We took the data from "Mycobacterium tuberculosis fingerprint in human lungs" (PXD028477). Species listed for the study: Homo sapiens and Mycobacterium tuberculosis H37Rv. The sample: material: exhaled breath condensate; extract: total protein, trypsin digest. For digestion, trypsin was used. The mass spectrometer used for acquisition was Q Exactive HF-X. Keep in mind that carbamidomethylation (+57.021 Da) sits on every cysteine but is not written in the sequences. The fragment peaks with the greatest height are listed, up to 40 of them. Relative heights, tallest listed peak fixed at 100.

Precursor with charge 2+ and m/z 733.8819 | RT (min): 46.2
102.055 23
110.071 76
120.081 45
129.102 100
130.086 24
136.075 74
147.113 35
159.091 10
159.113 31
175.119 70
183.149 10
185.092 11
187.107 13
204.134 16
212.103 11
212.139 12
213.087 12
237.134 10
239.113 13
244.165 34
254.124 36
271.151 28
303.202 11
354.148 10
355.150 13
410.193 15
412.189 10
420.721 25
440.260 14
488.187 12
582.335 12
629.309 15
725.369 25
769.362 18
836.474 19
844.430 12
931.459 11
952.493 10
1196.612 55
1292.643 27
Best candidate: NRPFLCILYDR - tentative
Measured neutral mass: 1465.749 Da
Ions assigned: {"imm. F": 120.081, "imm. Y": 136.075, "y1": 175.119, "b2-NH3": 254.124, "b2": 271.151, "p-NH3++": 725.369, "y7": 952.493, "y9": 1196.612, "b10": 1292.643}